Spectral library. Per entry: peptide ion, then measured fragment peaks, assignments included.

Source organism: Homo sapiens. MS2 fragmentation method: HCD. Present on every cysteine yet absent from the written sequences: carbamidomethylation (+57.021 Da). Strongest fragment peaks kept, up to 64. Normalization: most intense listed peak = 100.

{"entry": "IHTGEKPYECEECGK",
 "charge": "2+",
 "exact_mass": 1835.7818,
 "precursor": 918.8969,
 "peaks": [[128.303, 3], [129.103, 20, "y1-H2O"], [136.062, 5], [147.113, 3, "y1"], [160.048, 3], [166.061, 27], [178.132, 4], [204.134, 6, "y2"], [204.210, 4], [223.154, 6, "a2"], [234.123, 19], [239.117, 5, "internal HT"], [251.151, 85, "b2"], [258.145, 5, "internal EK"], [285.133, 10], [346.853, 6], [352.198, 31, "b3"], [364.162, 36, "y3"], [365.823, 5], [416.211, 5], [425.183, 5], [443.007, 5], [459.259, 8], [475.199, 6, "y4-H2O"], [493.214, 8, "y4"], [495.272, 5], [538.263, 20, "b5"], [585.374, 8], [585.454, 6], [666.362, 25, "b6"], [715.296, 7], [752.806, 8], [754.558, 6], [768.305, 6], [776.817, 11], [782.281, 12, "y6"], [793.833, 39, "y13++"], [853.351, 11, "y14-H2O++"], [856.888, 7], [862.349, 44, "y14++"], [865.392, 7], [901.392, 9], [909.894, 63, "parent-H2O++"], [911.323, 6, "y7"], [965.380, 8], [1092.472, 7], [1153.447, 7, "y9-H2O"], [1171.442, 100, "y9"], [1173.458, 9], [1299.533, 25, "y10"], [1473.646, 10, "b12"], [1485.601, 33, "y12"], [1586.641, 53, "y13"]]}
Estimated probability: 85%

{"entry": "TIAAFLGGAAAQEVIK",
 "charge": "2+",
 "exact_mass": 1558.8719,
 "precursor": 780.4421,
 "peaks": [[110.072, 9], [120.081, 49, "imm(F)"], [129.102, 44, "y1-H2O"], [132.077, 6], [147.113, 9, "y1"], [159.092, 8], [165.102, 11], [173.129, 12], [185.092, 6], [187.144, 43, "a2"], [212.140, 5], [213.070, 9], [215.139, 34, "b2"], [227.175, 7], [233.165, 10, "internal FL-CO"], [241.064, 22], [245.129, 5], [260.197, 6, "y2"], [261.159, 8, "internal FL"], [268.166, 6, "b3-H2O"], [275.081, 13], [276.134, 9], [286.176, 39, "b3"], [290.150, 12, "internal AAF"], [314.149, 7], [329.218, 6, "a4"], [332.160, 8], [339.203, 10, "b4-H2O"], [342.111, 7], [357.214, 24, "b4"], [370.107, 58], [373.186, 11], [403.233, 6, "internal IAAF"], [413.149, 8], [422.147, 8], [441.144, 42], [476.286, 6, "a5"], [486.272, 22, "b5-H2O"], [488.307, 7, "y4"], [504.282, 10, "b5"], [506.260, 13], [516.226, 9], [554.229, 6], [599.351, 8, "b6-H2O"], [616.364, 6, "y5"], [684.337, 9], [687.400, 14, "y6"], [699.392, 6], [758.441, 17, "y7"], [797.415, 7], [801.377, 5], [829.476, 10, "y8"], [886.501, 21, "y9"], [940.570, 5], [943.521, 100, "y10"], [977.488, 7], [989.456, 9], [1056.604, 52, "y11"], [1058.604, 6], [1074.570, 5], [1090.559, 7], [1203.669, 25, "y12"], [1274.720, 11, "y13"], [1345.750, 15, "y14"]]}
Estimated probability: 99%

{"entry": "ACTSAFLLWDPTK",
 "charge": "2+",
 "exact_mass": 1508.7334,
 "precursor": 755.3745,
 "peaks": [[110.072, 8], [115.087, 17], [120.081, 26, "imm(F)"], [129.102, 18, "y1-H2O"], [130.086, 6, "y1-NH3"], [133.043, 8, "imm(C(cam))"], [136.076, 12], [147.113, 16, "y1"], [159.092, 9, "imm(W)"], [169.097, 5], [169.133, 7], [171.077, 14], [171.113, 6, "internal PT-CO"], [173.128, 8], [175.119, 8], [197.129, 6], [199.107, 10, "internal PT"], [201.124, 7], [204.080, 33, "a2"], [212.104, 5], [213.087, 6, "internal DP"], [215.048, 33], [224.103, 6], [230.077, 19], [232.075, 60, "b2"], [233.165, 4, "internal FL-CO"], [242.114, 51], [248.161, 8, "y2"], [261.159, 6, "internal FL"], [262.086, 5, "internal CT"], [301.114, 16], [306.145, 6, "internal SAF"], [311.137, 7], [327.201, 9, "y3-H2O"], [332.196, 5, "internal AFL"], [333.122, 8, "b3"], [345.213, 100, "y3"], [373.186, 6], [382.173, 6], [384.134, 5], [402.141, 12, "b4-H2O"], [415.196, 6, "internal LWD"], [419.224, 5], [442.226, 5, "y4-H2O"], [460.240, 40, "y4"], [472.256, 5], [502.268, 8], [532.314, 5], [615.350, 5], [633.359, 5], [646.319, 44, "y5"], [661.362, 5], [705.331, 6], [705.829, 7], [759.403, 45, "y6"], [872.486, 37, "y7"], [925.482, 9], [925.968, 8], [938.440, 13], [955.460, 5], [1019.553, 44, "y8"], [1090.596, 18, "y9"], [1177.626, 28, "y10"], [1278.677, 40, "y11"]]}
Estimated probability: 99%

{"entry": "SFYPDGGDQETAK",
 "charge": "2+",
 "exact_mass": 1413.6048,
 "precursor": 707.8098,
 "peaks": [[101.071, 4, "imm(Q)"], [102.055, 2, "imm(E)"], [110.071, 2], [119.049, 2], [120.081, 6, "imm(F)"], [129.102, 19, "y1-H2O"], [136.076, 100, "imm(Y)"], [147.113, 9, "y1"], [173.092, 2, "internal TA"], [175.118, 5], [185.092, 4, "internal PD-CO"], [201.087, 9], [201.123, 4, "y2-NH3"], [207.113, 55, "a2"], [213.087, 10, "internal PD"], [218.149, 2, "y2"], [233.128, 2, "internal YP-CO"], [235.108, 55, "b2"], [243.134, 1], [244.094, 1, "internal DQ"], [261.125, 2, "internal YP"], [261.156, 2], [319.195, 2, "y3"], [320.123, 2], [325.156, 1], [353.151, 6], [376.153, 1, "internal YPD"], [398.172, 5, "b3"], [442.155, 1, "internal PDGGD"], [448.239, 2, "y4"], [458.238, 2], [476.250, 2], [500.219, 5, "y10-H2O++"], [509.227, 62, "y10++"], [565.307, 2], [570.213, 2, "internal PDGGDQ"], [576.297, 9, "y5"], [590.759, 23, "y11++"], [593.322, 1], [640.367, 1], [654.769, 4], [667.781, 2], [668.266, 2], [676.775, 5], [689.778, 2], [690.290, 5], [691.321, 4, "y6"], [698.791, 6], [699.261, 6], [748.340, 4, "y7"], [760.379, 2], [800.311, 1], [805.367, 27, "y8"], [871.338, 2], [920.395, 26, "y9"], [999.431, 5, "y10-H2O"], [1012.441, 2], [1013.458, 1], [1017.448, 85, "y10"], [1142.490, 2], [1180.521, 7], [1181.495, 5], [1212.535, 2], [1213.534, 2]]}
Estimated probability: 99%

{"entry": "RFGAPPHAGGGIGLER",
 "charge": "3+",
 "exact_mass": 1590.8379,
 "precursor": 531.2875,
 "peaks": [[110.071, 12, "imm(H)"], [120.081, 7, "imm(F)"], [129.102, 22], [130.086, 6], [136.076, 7], [143.117, 8, "internal GI-CO"], [147.113, 11], [171.112, 6, "internal GI"], [173.128, 7], [175.119, 22, "y1"], [185.165, 11], [199.180, 16], [201.123, 3], [203.102, 6], [215.138, 3], [227.175, 7], [231.097, 5], [251.149, 5], [265.147, 72, "b5++"], [313.674, 10, "b6++"], [348.160, 54], [368.205, 58], [373.675, 3], [382.203, 69, "b7++"], [386.238, 3], [404.239, 7, "a4"], [417.720, 23, "b8++"], [432.235, 100, "b4"], [446.231, 12, "b9++"], [466.279, 4], [474.263, 7, "y4"], [474.743, 5, "b10++"], [493.286, 3], [503.255, 8, "b11++"], [518.267, 3], [525.283, 12, "parent-H2O+++"], [529.287, 17, "b5"], [545.798, 5], [550.224, 8], [580.811, 7, "y12++"], [581.313, 8, "y12++ 13C"], [588.806, 6], [598.261, 13], [626.336, 7, "b6"], [631.350, 6], [638.353, 3], [644.372, 6, "y6"], [663.311, 8], [677.302, 8], [695.312, 48], [701.389, 12, "y7"], [746.345, 20], [758.415, 75, "y8"], [763.401, 6, "b7"], [764.354, 23], [782.360, 7], [829.451, 98, "y9"], [836.458, 16], [847.292, 3], [849.284, 6], [859.434, 6], [877.438, 5], [966.511, 18, "y10"], [1063.565, 6, "y11"]]}
Estimated probability: 99%